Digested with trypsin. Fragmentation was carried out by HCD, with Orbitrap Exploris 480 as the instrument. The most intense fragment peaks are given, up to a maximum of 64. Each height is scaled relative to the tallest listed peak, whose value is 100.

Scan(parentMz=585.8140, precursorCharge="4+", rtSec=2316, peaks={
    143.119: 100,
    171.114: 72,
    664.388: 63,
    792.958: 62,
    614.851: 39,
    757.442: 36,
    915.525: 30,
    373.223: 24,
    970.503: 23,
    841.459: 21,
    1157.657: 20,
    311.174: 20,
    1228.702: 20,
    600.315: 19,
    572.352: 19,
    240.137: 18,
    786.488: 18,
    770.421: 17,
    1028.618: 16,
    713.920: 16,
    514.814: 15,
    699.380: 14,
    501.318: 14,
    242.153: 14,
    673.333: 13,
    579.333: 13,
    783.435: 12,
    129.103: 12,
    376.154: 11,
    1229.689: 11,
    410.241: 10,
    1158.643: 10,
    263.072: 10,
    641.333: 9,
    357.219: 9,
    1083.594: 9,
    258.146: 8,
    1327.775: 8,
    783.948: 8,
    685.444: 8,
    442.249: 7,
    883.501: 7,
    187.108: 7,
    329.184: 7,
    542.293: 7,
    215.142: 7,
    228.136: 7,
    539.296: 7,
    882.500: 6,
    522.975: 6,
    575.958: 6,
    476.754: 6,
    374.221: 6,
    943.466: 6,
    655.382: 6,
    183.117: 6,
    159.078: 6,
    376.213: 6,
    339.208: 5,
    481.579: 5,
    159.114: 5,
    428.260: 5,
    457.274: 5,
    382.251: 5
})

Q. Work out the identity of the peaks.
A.
y1-H2O	129.103
b2	228.136
b3-NH3	339.208
y4	376.213
b4	457.274
y10-H2O 2+	476.754
y11 2+	542.293
y6	600.315
y13-CH4SO 2+	641.333
b6	655.382
y13 2+	673.333
y7	699.380
y8	770.421
b7	783.435
y9	841.459
b8	882.500
b8 13C	883.501
y10	970.503
y11	1083.594

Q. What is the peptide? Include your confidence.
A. LNKTPTQVLDM[Oxidation]IEAAVSHAASK, probability 98%
Probable second peptide in the scan: AVASVVAELETLAKPTR (3+, m/z 585.68): b2 171.114, b3 242.153, b4 329.184, y3 373.223, y4 501.318, y5 572.352, y6 685.444, y7 786.488, y9 1028.618, y10 1157.657, y11 1228.702, y12 1327.775